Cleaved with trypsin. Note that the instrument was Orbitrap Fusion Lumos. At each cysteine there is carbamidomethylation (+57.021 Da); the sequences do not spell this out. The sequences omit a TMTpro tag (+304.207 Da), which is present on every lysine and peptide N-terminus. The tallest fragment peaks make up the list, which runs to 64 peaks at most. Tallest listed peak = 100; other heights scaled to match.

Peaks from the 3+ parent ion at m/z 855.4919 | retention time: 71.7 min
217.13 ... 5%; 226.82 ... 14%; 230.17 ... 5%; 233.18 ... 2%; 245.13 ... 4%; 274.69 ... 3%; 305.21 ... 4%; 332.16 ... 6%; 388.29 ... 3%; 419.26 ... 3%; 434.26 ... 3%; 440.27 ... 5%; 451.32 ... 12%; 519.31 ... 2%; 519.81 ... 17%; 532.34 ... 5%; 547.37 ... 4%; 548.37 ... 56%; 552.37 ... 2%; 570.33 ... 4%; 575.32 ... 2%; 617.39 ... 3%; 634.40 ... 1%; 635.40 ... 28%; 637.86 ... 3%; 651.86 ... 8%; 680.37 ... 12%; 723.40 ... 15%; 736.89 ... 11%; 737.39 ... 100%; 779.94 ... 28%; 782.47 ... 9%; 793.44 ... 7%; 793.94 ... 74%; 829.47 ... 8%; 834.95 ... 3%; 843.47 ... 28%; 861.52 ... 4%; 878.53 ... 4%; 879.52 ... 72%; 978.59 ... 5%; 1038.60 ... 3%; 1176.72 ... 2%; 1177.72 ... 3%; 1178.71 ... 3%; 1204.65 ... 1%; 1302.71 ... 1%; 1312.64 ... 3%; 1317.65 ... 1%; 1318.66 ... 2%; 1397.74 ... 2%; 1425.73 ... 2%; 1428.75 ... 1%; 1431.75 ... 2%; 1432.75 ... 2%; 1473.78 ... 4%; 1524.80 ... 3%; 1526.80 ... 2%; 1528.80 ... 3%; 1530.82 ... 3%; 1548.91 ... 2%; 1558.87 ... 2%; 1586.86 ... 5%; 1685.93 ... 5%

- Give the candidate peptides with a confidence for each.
  EKGDTYGNLVPFSPK
Match probability: 0.99
Next best: none found

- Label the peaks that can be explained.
  217.13 int(PF-CO); 245.13 int(PF); 274.69 y2++; 305.21 intact tag; 332.16 int(PFS); 434.26 b1+; 440.27 y5++; 451.32 y1+; 519.81 b4++; 548.37 y2+; 570.33 b5++; 617.39 y3-H2O+; 635.40 y3+; 651.86 b6++; 680.37 b7++; 737.39 b8++; 782.47 y4+; 793.94 b9++; 834.95 b10-NH3++; 843.47 b10++; 861.52 y5-H2O+; 879.52 y5+; 978.59 y6+; 1038.60 b4+; 1302.71 b6+; 1473.78 b8+; 1558.87 a9+; 1586.86 b9+; 1685.93 b10+

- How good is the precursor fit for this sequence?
  Error in ppm: +2.8 (calculated m/z 855.4895).